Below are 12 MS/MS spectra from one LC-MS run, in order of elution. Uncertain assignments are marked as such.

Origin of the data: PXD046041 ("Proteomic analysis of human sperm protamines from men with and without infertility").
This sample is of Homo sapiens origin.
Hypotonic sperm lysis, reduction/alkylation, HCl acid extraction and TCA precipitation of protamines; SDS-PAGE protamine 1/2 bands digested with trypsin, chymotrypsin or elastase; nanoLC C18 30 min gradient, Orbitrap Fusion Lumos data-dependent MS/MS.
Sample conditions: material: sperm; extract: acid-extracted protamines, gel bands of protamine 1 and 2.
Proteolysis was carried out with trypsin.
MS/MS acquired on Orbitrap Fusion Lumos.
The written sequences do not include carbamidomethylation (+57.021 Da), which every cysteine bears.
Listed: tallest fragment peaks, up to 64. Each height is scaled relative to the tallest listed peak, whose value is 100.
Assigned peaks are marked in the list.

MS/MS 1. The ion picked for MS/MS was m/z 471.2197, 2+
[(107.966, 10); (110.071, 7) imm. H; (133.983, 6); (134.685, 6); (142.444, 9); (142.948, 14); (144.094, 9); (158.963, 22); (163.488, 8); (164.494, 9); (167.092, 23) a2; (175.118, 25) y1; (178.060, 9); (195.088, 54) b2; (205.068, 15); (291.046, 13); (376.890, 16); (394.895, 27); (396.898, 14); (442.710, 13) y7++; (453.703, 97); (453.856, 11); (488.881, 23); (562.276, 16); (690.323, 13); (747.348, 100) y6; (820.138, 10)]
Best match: GHLCGNQR, very weak, 35%

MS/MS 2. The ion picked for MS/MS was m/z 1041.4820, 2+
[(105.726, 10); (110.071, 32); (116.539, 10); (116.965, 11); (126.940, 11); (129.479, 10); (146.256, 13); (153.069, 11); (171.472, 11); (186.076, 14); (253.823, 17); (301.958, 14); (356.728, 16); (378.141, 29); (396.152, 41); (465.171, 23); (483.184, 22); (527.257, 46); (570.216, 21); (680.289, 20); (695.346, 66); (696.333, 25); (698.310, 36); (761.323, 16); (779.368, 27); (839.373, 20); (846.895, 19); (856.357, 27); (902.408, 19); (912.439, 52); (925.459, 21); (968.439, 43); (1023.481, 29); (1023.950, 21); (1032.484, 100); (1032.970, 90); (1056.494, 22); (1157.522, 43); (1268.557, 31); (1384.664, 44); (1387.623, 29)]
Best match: no peptide assigned

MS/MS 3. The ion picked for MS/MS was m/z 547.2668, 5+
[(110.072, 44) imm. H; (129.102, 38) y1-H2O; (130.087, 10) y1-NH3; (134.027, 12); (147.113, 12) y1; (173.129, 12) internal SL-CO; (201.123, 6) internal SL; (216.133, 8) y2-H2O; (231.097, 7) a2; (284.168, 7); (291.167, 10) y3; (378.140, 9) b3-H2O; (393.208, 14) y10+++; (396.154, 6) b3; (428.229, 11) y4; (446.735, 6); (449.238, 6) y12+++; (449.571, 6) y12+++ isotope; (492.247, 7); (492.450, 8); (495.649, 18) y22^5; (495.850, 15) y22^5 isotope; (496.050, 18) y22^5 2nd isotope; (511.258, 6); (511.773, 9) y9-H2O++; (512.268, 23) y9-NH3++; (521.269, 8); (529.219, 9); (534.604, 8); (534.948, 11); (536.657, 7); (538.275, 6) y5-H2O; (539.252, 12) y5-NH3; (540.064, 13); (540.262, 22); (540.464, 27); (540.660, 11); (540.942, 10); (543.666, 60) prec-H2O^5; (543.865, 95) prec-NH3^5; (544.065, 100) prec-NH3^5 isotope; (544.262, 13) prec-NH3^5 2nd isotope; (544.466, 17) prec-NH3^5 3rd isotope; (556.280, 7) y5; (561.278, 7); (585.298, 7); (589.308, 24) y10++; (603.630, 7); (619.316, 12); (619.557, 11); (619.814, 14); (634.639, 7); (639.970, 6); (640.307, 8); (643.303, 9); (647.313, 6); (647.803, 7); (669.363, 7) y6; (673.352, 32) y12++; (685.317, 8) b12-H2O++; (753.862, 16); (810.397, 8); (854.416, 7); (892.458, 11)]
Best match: EEHSSKVQ(+0.98)TSLCPAHQDKLQHGSK, weak, 60%; EEHSSKVQTSLCPAHQ(+0.98)DKLQHGSK, very weak, 15%
The fragments leave the site open.

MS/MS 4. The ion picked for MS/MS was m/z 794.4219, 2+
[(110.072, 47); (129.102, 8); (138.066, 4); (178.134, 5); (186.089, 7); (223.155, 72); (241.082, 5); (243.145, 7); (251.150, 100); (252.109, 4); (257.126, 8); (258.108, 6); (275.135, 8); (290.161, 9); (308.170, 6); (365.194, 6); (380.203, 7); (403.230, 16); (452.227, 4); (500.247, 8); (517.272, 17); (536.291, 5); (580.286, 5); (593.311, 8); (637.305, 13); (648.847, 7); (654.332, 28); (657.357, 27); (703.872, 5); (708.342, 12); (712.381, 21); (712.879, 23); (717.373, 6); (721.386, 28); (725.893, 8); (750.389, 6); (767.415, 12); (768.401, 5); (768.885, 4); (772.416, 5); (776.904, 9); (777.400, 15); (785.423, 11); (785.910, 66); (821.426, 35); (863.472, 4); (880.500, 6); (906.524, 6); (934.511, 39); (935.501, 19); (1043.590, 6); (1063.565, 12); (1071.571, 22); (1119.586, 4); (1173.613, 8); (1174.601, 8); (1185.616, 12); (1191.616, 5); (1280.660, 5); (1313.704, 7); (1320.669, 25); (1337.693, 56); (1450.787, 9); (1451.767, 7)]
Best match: no peptide assigned

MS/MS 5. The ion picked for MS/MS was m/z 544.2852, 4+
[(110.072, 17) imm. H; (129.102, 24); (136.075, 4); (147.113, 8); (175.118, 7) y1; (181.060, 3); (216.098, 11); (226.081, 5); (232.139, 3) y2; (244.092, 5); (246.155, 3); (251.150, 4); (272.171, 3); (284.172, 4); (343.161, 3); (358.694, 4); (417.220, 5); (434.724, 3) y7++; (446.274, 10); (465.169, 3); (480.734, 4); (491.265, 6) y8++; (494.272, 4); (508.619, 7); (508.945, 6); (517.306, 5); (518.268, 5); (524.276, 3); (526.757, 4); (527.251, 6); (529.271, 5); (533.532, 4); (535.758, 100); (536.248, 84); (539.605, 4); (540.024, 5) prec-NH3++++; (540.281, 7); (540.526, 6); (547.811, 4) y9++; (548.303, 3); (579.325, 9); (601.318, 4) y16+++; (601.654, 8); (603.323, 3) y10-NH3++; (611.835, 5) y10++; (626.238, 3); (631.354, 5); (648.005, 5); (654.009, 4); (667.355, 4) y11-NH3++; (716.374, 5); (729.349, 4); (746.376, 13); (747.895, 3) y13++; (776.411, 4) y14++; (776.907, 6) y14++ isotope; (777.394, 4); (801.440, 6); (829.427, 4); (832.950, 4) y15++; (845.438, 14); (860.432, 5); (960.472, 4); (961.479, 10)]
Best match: SQ(+0.98)RHLGGSQQLLHNKQEGR, weak, 55%; SQRHLGGSQ(+0.98)QLLHNKQEGR, very weak, 15%; SQRHLGGSQQLLHNKQEGR selected as M+1, very weak, 15%
The extra dalton could be deamidation or an isotope peak.

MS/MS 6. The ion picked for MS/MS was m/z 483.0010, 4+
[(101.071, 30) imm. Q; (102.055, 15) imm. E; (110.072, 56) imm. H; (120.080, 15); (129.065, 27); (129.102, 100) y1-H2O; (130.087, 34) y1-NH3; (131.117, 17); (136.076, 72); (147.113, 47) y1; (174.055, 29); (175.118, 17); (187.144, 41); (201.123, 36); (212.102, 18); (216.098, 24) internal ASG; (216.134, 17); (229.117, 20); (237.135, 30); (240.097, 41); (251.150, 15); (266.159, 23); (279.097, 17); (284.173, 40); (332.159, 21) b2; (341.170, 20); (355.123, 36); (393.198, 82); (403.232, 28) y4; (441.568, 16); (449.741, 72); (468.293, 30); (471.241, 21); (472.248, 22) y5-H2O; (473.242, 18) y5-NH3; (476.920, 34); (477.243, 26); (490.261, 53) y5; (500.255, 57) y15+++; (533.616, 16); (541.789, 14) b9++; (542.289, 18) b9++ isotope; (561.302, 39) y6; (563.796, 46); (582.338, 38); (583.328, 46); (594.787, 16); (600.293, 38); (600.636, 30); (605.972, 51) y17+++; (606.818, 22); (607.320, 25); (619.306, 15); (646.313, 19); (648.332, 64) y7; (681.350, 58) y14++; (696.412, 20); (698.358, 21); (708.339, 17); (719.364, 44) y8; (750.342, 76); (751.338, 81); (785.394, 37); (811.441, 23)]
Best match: LW(+31.99)VHGLSKEQASASGAQK, strong, 85%

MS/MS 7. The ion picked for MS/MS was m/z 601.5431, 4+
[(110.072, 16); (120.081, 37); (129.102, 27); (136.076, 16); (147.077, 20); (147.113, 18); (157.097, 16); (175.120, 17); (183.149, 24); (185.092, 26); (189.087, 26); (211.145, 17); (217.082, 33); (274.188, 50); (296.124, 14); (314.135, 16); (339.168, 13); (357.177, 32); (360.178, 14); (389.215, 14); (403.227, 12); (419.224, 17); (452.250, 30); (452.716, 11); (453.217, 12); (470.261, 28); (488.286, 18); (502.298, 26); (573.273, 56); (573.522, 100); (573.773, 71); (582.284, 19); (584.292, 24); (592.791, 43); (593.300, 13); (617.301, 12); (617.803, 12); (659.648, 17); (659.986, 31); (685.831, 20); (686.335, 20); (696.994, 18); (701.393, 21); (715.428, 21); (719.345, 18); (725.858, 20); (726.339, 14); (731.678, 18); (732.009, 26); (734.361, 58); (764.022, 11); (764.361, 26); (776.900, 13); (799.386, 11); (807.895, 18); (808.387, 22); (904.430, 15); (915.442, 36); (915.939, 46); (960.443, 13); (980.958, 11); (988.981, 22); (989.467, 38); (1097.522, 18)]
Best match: no confident match

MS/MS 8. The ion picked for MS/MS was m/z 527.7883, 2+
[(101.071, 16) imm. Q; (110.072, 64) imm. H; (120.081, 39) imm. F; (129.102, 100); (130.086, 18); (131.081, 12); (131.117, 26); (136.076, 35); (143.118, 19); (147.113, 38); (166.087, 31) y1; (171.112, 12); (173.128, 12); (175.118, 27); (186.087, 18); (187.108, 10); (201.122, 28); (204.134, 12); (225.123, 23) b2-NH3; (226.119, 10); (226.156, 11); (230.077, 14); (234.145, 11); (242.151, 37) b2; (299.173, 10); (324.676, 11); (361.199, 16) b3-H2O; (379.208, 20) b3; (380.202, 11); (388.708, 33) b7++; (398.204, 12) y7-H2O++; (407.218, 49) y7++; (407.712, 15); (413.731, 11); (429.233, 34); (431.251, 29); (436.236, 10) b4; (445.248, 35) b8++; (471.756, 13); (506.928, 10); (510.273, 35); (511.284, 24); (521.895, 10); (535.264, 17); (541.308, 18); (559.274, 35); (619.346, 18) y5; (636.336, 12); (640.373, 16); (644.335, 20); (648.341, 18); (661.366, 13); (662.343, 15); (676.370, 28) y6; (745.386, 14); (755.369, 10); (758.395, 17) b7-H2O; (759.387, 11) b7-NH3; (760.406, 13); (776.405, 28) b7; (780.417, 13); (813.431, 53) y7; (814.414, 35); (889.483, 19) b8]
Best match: LQHGPKDIF, very strong, 99%

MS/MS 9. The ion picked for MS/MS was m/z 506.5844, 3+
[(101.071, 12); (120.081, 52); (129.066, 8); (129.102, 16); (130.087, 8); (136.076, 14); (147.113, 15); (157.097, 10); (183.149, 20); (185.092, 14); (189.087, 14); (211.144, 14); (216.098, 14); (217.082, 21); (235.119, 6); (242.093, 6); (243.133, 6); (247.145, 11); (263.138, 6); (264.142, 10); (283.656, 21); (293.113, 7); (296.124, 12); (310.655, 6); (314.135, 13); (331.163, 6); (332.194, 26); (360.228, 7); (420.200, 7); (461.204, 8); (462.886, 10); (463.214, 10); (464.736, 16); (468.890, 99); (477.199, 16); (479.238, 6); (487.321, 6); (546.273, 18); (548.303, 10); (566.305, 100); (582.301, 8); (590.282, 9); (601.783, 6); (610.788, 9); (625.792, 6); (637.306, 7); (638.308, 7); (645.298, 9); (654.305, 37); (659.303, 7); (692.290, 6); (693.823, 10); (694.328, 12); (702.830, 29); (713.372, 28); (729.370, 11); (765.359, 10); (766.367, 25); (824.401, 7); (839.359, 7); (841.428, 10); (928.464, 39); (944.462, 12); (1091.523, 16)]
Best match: unassigned

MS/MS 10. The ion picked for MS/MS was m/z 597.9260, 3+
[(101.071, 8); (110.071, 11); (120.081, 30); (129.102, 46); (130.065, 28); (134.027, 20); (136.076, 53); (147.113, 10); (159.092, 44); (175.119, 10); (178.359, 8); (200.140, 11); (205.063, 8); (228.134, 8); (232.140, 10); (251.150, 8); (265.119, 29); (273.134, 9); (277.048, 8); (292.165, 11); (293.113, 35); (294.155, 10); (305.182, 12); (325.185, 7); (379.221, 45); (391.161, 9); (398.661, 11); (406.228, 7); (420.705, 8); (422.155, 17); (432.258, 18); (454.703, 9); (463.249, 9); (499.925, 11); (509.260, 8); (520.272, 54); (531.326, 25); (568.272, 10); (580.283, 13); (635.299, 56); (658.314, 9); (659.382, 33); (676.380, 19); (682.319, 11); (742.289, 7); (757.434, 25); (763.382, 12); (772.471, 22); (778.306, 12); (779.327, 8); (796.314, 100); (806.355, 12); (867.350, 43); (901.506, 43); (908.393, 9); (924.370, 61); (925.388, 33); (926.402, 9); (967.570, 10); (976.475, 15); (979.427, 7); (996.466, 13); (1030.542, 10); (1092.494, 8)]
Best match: unidentified

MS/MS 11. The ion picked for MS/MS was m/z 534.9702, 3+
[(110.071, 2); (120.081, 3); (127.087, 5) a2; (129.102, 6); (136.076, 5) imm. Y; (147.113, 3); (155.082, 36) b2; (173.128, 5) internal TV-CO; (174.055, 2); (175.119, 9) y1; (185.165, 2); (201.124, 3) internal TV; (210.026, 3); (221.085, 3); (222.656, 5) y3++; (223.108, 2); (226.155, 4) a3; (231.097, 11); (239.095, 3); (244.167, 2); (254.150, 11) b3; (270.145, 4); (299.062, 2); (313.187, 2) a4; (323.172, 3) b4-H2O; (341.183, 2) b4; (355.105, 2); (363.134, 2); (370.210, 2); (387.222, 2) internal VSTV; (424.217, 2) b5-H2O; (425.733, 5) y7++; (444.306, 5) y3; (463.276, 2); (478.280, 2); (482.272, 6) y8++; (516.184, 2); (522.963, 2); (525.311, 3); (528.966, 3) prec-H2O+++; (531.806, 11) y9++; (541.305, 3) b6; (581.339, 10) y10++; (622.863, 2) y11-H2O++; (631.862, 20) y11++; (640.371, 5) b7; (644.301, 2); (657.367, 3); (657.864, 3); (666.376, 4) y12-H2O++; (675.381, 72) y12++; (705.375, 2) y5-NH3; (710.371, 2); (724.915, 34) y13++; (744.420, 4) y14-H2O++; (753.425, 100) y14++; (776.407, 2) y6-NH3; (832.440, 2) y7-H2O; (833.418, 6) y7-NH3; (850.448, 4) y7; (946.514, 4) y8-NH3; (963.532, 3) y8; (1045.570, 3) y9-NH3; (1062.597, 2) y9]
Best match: PGVSTVVLGAYDLRR, very strong, 99%

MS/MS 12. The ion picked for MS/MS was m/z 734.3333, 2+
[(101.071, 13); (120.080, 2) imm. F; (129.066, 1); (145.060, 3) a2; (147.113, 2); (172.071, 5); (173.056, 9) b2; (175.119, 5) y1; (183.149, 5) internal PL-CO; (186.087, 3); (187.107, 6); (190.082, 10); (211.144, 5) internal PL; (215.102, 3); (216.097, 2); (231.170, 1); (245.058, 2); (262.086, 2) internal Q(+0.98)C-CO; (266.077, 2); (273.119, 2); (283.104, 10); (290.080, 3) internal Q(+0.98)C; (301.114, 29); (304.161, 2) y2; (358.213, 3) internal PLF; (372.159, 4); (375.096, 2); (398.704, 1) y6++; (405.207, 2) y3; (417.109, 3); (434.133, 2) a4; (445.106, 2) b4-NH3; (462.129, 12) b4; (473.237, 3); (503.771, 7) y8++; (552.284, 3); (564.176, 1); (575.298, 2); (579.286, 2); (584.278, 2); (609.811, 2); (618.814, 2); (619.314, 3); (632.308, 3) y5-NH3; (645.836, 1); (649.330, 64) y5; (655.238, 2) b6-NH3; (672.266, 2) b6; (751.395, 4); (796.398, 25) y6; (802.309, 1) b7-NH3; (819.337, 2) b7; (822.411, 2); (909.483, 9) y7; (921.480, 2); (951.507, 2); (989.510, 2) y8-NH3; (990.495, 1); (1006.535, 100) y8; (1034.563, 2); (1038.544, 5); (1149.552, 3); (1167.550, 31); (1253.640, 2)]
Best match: DGQ(+0.98)CPLFPFTER, weak, 60%